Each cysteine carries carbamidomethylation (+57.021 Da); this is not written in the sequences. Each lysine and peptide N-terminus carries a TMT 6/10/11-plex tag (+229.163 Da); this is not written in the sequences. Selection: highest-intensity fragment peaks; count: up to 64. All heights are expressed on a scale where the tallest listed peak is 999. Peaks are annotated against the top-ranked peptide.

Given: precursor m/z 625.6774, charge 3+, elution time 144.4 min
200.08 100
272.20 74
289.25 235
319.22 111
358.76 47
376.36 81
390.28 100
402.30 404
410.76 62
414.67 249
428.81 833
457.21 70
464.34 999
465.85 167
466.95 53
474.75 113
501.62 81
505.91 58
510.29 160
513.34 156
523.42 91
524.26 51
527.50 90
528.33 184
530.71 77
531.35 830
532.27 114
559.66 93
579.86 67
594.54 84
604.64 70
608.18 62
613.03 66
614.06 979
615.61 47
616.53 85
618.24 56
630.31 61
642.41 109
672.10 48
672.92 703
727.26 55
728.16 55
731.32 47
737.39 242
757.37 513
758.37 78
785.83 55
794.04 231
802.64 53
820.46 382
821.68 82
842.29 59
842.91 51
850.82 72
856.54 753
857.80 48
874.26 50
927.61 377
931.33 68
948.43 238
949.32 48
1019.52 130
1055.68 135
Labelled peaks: {"y(2)-NH3": 272.20, "y(2)": 289.25, "y(3)": 402.30, "y(6)++": 410.76, "b(6)++": 428.81, "b(7)++": 464.34, "y(7)-H2O++": 465.85, "y(7)++": 474.75, "y(8)++": 510.29, "b(3) or y(4)-H2O": 513.34, "b(8)++": 528.33, "y(4)": 531.35, "y(4) 13C": 532.27, "y(9)++": 559.66, "y(5)": 630.31, "b(4)": 642.41, "b(10)++": 672.92, "y(12)++": 731.32, "b(11)++": 737.39, "b(5)": 757.37, "b(5) 13C": 758.37, "b(12)++": 794.04, "y(6)": 820.46, "b(6)": 856.54, "b(7)": 927.61, "y(7)": 948.43, "y(7) 13C": 949.32, "y(8)": 1019.52, "b(8)": 1055.68}
Candidates:
1. LAVEDVAQW(+3.99)VELNR: 90%
Mods: oxidation to kynurenine on W9; Elemental formula: C80[13C]4H136N21[15N]O26; Calculated monoisotopic mass: 1874.0101 Da; Error: +0.2 ppm; Matched intensity: 71%; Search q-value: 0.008; Protein match: protein disulfide-isomerase (PAPYR_2003, A0ABQ8UVN5); Precursor neutral mass: 1874.010 Da; Residues the ladder does not order: L1-A2, V3-E4, N13-R14

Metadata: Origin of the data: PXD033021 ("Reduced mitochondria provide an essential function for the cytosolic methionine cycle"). This one is from Paratrimastix pyriformis. Recorded for this sample: material: cells; tmt channels: differential centrifugation subcellular fractions (LOPIT). Protein digestion was performed with trypsin. Instrument: Orbitrap Fusion, CID. Fragment m/z values are accurate only to about 0.5.